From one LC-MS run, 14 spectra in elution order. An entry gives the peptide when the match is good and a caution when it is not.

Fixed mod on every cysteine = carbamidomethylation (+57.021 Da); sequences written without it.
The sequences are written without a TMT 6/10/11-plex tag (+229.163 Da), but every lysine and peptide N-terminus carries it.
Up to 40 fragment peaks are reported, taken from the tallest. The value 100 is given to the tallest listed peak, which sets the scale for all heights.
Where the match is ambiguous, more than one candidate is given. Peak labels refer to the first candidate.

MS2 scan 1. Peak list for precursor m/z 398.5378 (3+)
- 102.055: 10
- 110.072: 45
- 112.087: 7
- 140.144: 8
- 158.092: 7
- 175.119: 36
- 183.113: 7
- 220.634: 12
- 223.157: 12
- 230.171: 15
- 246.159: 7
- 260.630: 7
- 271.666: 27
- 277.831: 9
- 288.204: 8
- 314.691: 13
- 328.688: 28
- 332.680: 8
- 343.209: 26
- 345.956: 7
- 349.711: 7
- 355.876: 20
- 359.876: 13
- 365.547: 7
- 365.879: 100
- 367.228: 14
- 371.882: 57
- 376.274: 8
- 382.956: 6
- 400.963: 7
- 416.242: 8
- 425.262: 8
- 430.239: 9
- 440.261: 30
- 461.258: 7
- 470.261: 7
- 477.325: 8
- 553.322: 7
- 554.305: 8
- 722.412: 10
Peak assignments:
  175.119 y1 +R
  246.159 y2 +A
  343.209 y3 +P
  440.261 y4 +P
  220.634 y4++
  554.305 y5 +N
  158.092 y1-NH3
  271.666 b3-H3PO4++
  328.688 b4-H3PO4++
  461.258 b7-H3PO4++
  365.879 parent-H3PO4+++
  112.087 immonium R-NH3
  230.171 whole tag
Top hit: RSS[+79.9663]NPPAR (fair); RS[+79.9663]SNPPAR (speculative)
The peaks do not settle the modification site.
Observed mass: 1192.592 Da

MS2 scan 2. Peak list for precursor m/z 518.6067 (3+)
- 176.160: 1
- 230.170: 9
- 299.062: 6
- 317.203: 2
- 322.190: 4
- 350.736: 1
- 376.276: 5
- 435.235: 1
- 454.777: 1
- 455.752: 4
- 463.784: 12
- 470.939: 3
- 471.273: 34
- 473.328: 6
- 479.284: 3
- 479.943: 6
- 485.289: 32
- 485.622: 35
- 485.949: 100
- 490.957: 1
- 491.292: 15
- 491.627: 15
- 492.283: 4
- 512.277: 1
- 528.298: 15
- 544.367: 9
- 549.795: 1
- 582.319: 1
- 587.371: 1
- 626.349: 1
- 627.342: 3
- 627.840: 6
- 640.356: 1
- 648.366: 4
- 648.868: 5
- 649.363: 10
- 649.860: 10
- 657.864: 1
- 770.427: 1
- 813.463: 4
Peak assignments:
  376.276 y1 +K
  473.328 y2 +P
  587.371 y3 +N
  813.463 y5 +PE
  485.289 y6++ +R
  317.203 b1 +S
  322.190 b4-H3PO4++
  435.235 b6-H3PO4++
  485.949 parent-H3PO4+++
  230.170 whole tag
Top hit: STS[+79.9663]RPENPK (fair); ST[+79.9663]SRPENPK (speculative)
The peaks do not settle the modification site.
Observed mass: 1552.798 Da

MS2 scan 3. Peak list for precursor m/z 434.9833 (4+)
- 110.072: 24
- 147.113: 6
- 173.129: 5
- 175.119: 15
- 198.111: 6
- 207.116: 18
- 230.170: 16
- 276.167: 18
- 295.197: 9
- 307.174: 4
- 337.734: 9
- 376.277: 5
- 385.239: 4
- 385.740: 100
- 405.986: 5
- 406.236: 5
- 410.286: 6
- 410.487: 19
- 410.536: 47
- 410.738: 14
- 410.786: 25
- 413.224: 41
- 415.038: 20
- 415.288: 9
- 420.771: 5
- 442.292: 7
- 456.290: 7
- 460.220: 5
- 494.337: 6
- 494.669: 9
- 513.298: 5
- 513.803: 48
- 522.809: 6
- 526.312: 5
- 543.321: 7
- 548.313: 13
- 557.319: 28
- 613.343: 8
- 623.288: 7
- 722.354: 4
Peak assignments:
  175.119 y1 +R
  276.167 y2 +T
  413.224 y3 +H
  207.116 y3++
  526.312 y4 +I
  613.343 y5 +S
  307.174 y5++
  337.734 b2++ +KS
  198.111 y3-H2O++
  420.771 b4-H3PO4++
  456.290 b5-H3PO4++
  513.803 b6-H3PO4++
  557.319 b7-H3PO4++
  410.487 parent-H3PO4++++
  110.072 immonium H
  230.170 whole tag
  410.738 parent-H3PO4++++ M+1
Top hit: KSPS[+79.9663]ADSIHTR (fair); KS[+79.9663]PSADSIHTR (speculative)
The peaks do not settle the modification site.
Observed mass: 1735.904 Da

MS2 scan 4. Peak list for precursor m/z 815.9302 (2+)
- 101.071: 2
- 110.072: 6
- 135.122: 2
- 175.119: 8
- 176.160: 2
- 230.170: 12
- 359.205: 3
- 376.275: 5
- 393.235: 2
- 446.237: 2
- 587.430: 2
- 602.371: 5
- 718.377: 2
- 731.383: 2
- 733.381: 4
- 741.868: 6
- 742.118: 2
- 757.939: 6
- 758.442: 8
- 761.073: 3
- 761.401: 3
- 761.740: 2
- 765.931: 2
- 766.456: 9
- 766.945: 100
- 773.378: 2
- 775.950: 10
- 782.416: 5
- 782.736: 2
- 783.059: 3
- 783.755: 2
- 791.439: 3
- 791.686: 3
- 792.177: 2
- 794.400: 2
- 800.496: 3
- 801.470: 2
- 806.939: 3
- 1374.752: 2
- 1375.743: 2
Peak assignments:
  175.119 y1 +R
  359.205 y3 +PS
  446.237 y4 +S
  733.381 y7 +ISS
  587.430 b1 +K
  766.945 parent-H3PO4++
  230.170 whole tag
Top hit: KSGS[+79.9663]ISSSPSR (tentative); KS[+79.9663]GSISSSPSR (tentative)
The peaks do not settle the modification site.
Observed mass: 1629.846 Da

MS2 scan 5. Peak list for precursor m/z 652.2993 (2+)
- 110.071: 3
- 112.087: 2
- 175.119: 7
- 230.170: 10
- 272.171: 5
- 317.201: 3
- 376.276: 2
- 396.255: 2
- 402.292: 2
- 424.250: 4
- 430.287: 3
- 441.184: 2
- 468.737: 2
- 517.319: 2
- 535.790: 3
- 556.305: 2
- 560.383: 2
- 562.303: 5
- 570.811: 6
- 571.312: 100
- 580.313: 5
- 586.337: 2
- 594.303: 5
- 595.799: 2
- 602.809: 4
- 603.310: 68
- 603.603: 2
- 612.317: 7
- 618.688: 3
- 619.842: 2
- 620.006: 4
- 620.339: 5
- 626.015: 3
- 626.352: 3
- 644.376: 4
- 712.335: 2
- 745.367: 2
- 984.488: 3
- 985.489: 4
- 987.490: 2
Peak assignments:
  175.119 y1 +R
  317.201 b1 +S
  430.287 b2 +I
  517.319 b3 +S
  586.337 b4-H3PO4
  402.292 a2
  603.310 parent-H3PO4++
  112.087 immonium R-NH3
  230.170 whole tag
Top hit: SISS[+79.9663]PSM[+15.9949]NR (fair); SISSPS[+79.9663]M[+15.9949]NR (speculative)
The peaks do not settle the modification site.
Observed mass: 1302.584 Da

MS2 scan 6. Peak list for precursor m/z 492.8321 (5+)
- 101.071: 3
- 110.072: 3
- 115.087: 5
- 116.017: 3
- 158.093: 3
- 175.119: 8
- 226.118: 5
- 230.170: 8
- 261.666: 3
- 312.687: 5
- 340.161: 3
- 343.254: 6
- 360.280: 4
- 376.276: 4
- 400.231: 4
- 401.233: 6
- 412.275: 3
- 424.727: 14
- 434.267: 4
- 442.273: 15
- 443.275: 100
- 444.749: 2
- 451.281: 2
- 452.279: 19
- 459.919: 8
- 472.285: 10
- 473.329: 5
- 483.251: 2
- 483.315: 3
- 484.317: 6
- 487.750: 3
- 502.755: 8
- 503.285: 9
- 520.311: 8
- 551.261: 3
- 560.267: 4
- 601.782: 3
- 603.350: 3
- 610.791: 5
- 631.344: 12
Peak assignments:
  175.119 y1 +R
  424.727 y7++
  343.254 b1 +L
  503.285 b2 +C
  631.344 b3 +Q
  158.093 y1-NH3
  502.755 y9-H3PO4++
  560.267 y10-H3PO4++
  610.791 y11-H3PO4++
  603.350 a3
  340.161 internal PQN
  101.071 immonium Q
  110.072 immonium H
  230.170 whole tag
Top hit: LCQPQNATTDSS[+79.9663]PPREHGR (fair); LCQPQNATTDS[+79.9663]SPPREHGR (speculative)
The peaks do not settle the modification site.
Observed mass: 2459.124 Da

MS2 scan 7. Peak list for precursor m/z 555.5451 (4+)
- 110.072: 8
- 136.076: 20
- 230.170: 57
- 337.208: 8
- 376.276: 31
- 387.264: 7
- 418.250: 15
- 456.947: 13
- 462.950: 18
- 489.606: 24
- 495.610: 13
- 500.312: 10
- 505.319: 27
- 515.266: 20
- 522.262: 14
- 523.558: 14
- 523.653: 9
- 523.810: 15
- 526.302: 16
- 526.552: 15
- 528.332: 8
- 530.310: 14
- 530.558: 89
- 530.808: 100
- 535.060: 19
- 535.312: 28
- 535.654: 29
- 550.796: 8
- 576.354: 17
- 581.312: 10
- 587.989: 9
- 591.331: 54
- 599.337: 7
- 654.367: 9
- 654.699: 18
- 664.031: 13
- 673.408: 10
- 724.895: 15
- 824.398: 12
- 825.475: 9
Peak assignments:
  376.276 y1 +K
  505.319 y2 +E
  576.354 y3 +A
  673.408 y4 +P
  337.208 y4++
  418.250 b2 +ST
  581.312 b3 +Y
  824.398 b5 +QD
  591.331 b6++ +K
  724.895 b9-H3PO4++
  136.076 immonium Y
  230.170 whole tag
Top hit: STYQDKPST[+79.9663]PAEK (fair); STYQDKPS[+79.9663]TPAEK (speculative)
The peaks do not settle the modification site.
Observed mass: 2218.151 Da

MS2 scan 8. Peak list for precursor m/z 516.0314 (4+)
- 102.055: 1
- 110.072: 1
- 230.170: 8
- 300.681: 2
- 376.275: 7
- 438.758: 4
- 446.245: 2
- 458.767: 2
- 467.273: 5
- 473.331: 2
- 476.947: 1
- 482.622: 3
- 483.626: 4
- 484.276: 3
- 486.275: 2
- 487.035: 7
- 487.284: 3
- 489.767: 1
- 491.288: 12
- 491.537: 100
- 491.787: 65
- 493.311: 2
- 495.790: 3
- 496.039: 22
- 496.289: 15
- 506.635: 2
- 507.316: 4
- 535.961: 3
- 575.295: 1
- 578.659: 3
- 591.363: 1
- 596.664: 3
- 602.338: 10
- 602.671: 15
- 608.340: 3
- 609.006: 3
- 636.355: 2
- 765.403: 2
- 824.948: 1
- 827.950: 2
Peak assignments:
  376.275 y1 +K
  507.316 y2 +M
  636.355 y3 +E
  765.403 y4 +E
  489.767 y6++ +GR
  483.626 y8+++ +LK
  446.245 b2 +SE
  493.311 b5-H3PO4++
  491.537 parent-H3PO4++++
  102.055 immonium E
  230.170 whole tag
  491.787 parent-H3PO4++++ M+1
Top hit: SES[+79.9663]LKGREEMK (good); S[+79.9663]ESLKGREEMK (speculative)
The peaks do not settle the modification site.
Theoretical neutral mass: 2060.0946 Da
Observed mass: 2060.096 Da

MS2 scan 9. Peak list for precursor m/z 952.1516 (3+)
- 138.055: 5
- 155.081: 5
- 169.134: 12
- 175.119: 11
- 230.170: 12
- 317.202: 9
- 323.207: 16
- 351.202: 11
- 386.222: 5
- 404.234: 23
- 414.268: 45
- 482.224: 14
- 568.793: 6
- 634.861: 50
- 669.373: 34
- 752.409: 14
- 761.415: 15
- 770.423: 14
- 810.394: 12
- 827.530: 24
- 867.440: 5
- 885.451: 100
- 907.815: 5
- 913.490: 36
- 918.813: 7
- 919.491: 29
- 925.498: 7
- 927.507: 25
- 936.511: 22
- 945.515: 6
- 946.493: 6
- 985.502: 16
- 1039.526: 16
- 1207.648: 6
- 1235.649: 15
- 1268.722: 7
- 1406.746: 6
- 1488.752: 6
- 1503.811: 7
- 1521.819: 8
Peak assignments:
  175.119 y1 +R
  827.530 y5
  414.268 y5++
  1268.722 y9
  634.861 y9++
  985.502 y16++
  317.202 b1 +S
  404.234 b2 +S
  669.373 b5 +PPA
  770.423 b6 +T
  885.451 b7 +D
  1039.526 b9 +PG
  1235.649 b11 +PV
  1521.819 y12-H3PO4
  761.415 y12-H3PO4++
  936.511 y16-H3PO4++
  386.222 b2-H2O
  752.409 b6-H2O
  867.440 b7-H2O
  1488.752 b14-H3PO4
  1207.648 a11
  919.491 parent-H3PO4+++
  155.081 internal PG
  351.202 internal PGPV
  482.224 internal PPATD
  230.170 whole tag
Top hit: SSPPATDPGPVPSS[+79.9663]PSQEPPTKR (fair); SSPPATDPGPVPS[+79.9663]SPSQEPPTKR (speculative)
The peaks do not settle the modification site.
Observed mass: 2853.433 Da

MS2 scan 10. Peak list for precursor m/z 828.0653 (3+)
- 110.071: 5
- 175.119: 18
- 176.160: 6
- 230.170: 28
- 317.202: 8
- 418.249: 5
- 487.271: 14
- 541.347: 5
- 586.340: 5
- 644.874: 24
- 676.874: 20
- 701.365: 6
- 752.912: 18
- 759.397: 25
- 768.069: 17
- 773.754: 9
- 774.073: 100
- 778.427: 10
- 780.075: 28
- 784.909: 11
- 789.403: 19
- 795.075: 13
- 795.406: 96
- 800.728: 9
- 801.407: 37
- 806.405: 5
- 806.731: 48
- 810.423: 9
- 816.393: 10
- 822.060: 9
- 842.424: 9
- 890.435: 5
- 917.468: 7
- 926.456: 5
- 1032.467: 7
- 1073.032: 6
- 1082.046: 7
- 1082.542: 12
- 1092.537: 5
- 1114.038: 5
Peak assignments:
  175.119 y1 +R
  676.874 y10++
  784.909 y12++ +TD
  842.424 y13++ +D
  317.202 b1 +S
  418.249 b2 +T
  541.347 y5-CH4SO
  890.435 y8-H2O
  644.874 y10-CH4SO++
  752.912 y12-CH4SO++
  810.423 y13-CH4SO++
  487.271 b3-H3PO4
  586.340 b4-H3PO4
  701.365 b5-H3PO4
  816.393 b6-H3PO4
  1032.467 b8-H3PO4
  795.406 parent-H3PO4+++
  806.731 parent-CH4SO+++
  822.060 parent-H2O+++
  230.170 whole tag
Top hit: STS[+79.9663]VDDTDKSSSEAIM[+15.9949]VR (good)
Theoretical neutral mass: 2481.1712 Da
Observed mass: 2481.174 Da

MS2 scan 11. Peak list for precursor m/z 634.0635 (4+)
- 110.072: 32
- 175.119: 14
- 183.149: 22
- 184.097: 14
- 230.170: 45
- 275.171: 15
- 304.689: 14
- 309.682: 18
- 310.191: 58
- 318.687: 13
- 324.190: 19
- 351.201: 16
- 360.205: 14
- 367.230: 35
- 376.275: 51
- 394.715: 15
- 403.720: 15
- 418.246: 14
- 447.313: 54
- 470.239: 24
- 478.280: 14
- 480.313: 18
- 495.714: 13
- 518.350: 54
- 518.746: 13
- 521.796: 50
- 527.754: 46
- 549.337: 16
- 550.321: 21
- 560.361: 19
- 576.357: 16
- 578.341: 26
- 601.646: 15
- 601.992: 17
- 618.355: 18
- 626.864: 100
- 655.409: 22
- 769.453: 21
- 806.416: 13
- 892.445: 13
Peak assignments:
  376.275 y1 +K
  447.313 y2 +A
  518.350 y3 +A
  655.409 y4 +H
  769.453 y5 +N
  478.280 y7++ +SV
  521.796 y8++ +S
  578.341 y9++ +L
  626.864 y10++ +P
  418.246 y10+++
  806.416 y13++ +DDE
  367.230 b1 +H
  480.313 b2 +L
  618.355 y10-NH3++
  549.337 b3-H3PO4
  275.171 b3-H3PO4++
  318.687 b4-H3PO4++
  470.239 b7-H3PO4++
  527.754 b8-H3PO4++
  110.072 immonium H
  230.170 whole tag
Top hit: HLS[+79.9663]STSDDEPLSSVNHAAK (fair); HLSS[+79.9663]TSDDEPLSSVNHAAK (speculative)
The peaks do not settle the modification site.
Observed mass: 2532.225 Da

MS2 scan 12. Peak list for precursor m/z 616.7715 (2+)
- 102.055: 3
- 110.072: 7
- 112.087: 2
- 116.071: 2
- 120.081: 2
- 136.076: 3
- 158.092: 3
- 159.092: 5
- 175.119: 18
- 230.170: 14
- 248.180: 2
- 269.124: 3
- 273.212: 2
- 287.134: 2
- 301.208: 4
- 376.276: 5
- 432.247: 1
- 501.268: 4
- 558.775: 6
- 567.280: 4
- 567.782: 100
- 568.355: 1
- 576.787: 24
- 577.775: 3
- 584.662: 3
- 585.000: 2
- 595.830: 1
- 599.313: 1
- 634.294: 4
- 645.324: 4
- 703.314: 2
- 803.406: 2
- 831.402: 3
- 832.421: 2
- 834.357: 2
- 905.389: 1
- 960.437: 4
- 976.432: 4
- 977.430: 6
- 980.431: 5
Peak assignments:
  175.119 y1 +R
  634.294 y5
  301.208 b1 +A
  432.247 b2 +M
  158.092 y1-NH3
  287.134 y2-NH3
  703.314 y6-H3PO4
  834.357 y7-H3PO4
  501.268 b3-H3PO4
  645.324 b5-H3PO4
  831.402 b6-H3PO4
  960.437 b7-H3PO4
  273.212 a1
  567.782 parent-H3PO4++
  102.055 immonium E
  112.087 immonium R-NH3
  159.092 immonium W
  230.170 whole tag
Top hit: AMS[+79.9663]GSWER (firm)
Theoretical neutral mass: 1231.5260 Da
Observed mass: 1231.528 Da

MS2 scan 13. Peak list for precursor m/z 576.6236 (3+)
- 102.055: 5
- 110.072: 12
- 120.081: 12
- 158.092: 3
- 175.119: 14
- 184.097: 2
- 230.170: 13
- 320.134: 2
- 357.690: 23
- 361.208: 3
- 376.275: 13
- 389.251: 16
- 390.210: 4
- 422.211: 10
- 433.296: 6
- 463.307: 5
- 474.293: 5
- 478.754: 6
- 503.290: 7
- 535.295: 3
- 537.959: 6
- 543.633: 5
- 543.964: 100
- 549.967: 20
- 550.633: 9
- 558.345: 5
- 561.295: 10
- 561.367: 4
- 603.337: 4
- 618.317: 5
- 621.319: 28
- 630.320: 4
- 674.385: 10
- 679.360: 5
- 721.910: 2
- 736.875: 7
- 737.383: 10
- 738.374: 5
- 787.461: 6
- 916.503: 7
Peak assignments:
  175.119 y1 +R
  389.251 y3 +LT
  561.295 y5 +GD
  674.385 y6 +L
  787.461 y7 +L
  916.503 y8 +E
  158.092 y1-NH3
  357.690 b5-H3PO4++
  422.211 b6-H3PO4++
  478.754 b7-H3PO4++
  535.295 b8-H3PO4++
  621.319 b10-H3PO4++
  543.964 parent-H3PO4+++
  102.055 immonium E
  230.170 whole tag
Top hit: GSRS[+79.9663]DELLGDLTR (tentative); GS[+79.9663]RSDELLGDLTR (tentative)
The peaks do not settle the modification site.
Observed mass: 1726.849 Da

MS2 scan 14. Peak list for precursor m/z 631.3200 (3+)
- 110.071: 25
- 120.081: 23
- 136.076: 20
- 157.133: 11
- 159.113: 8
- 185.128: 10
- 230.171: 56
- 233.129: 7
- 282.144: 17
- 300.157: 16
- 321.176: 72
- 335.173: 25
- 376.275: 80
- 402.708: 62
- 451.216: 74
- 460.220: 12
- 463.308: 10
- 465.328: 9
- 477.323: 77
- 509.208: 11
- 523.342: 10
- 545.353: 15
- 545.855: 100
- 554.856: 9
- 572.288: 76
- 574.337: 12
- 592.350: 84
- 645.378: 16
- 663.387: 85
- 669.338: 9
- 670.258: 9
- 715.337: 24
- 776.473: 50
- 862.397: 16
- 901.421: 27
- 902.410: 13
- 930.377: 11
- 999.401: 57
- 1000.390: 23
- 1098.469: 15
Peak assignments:
  376.275 y1 +K
  477.323 y2 +T
  592.350 y3 +D
  663.387 y4 +A
  776.473 y5 +L
  670.258 b4
  930.377 b6 +PY
  574.337 y3-H2O
  645.378 y4-H2O
  572.288 b4-H3PO4
  669.338 b5-H3PO4
  999.401 b7-H2O
  1098.469 b8-H2O
  157.133 internal LA-CO
  185.128 internal LA
  300.157 internal LAD
  136.076 immonium Y
  230.171 whole tag
Top hit: ESGS[+79.9663]PYSVLADTK (fair); ES[+79.9663]GSPYSVLADTK (speculative)
The peaks do not settle the modification site.
Observed mass: 1890.938 Da

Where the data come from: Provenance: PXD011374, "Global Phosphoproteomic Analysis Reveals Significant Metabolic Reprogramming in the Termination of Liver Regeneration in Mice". The sample is from Mus musculus. The study maps protein phosphorylation in mouse liver at day 5 after partial hepatectomy, the termination phase of liver regeneration. It compares this with control liver. Samples were TMT-labelled and pooled, fractionated by high-pH reverse-phase chromatography, and phosphopeptides were enriched before LC-MS/MS. Recorded for this sample: material: liver; extract: phosphopeptides (IMAC enrichment). Protein cleavage by trypsin. Instrument: Q Exactive Plus (fragmentation by HCD).